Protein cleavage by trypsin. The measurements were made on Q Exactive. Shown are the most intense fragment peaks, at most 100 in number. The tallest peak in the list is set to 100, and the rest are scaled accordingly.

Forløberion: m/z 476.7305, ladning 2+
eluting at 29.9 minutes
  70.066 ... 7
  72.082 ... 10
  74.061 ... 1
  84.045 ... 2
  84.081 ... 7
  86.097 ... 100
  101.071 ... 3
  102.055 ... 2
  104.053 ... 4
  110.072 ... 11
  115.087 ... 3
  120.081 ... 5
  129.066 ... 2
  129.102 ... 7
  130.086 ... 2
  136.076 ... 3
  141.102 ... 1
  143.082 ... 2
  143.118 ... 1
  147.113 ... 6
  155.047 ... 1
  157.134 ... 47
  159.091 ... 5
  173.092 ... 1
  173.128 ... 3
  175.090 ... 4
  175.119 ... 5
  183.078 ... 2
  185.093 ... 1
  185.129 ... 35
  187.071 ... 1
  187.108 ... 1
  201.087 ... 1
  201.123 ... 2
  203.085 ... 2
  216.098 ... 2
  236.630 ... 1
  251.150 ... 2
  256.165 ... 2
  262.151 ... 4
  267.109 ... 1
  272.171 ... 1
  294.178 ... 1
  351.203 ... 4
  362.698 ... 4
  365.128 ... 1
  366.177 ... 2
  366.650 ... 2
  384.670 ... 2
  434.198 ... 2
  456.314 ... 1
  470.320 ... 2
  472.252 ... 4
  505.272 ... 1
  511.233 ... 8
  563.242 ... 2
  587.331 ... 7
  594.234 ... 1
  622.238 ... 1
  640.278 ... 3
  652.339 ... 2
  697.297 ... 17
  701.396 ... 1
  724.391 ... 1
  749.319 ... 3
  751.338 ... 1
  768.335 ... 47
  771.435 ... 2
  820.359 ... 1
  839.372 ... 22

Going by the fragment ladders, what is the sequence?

The precursor appears at m/z 476.7305 with charge 2+; its neutral mass is 951.446 Da.

y-ion ladder, read starting at the C-terminus, from H2O plus a proton (19.018):
y1 147.113: +128.095 = K
y2 294.178: +147.065 = F
y3 351.203: +57.025 = G
y4 511.233: +160.030 = C(+57.02)
y5 640.278: +129.045 = E
y6 697.297: +57.019 = G
y7 768.335: +71.038 = A
y8 839.372: +71.037 = A
MH+ - last y ion: 113.08 = L/I

The b series is read from the N-terminus and starts from a proton (1.007):
b2 185.129: +184.122 = a gap that fits A + L/I (order open)
b3 256.165: +71.036 = A

For the matched peptide, LAAGEC(+57.02)GFK, the calculated mass is 951.448 Da. Note that the steps do not separate L from I.

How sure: near certain, 99%
Peaks accounted for:
84.045: immonium E-H2O
84.081: immonium K-NH3
86.097: immonium L/I
101.071: AG-CO internal
102.055: immonium E
115.087: AA-CO internal
120.081: immonium F
129.066: AG internal
129.102: y1-H2O
130.086: y1-NH3
143.082: AA internal
147.113: y1
157.134: a2
185.129: b2
187.071: GE internal
256.165: b3
294.178: y2
351.203: y3
365.128: C(+57.02)GF internal
384.670: y7 2+
511.233: y4
640.278: y5
697.297: y6
768.335: y7
839.372: y8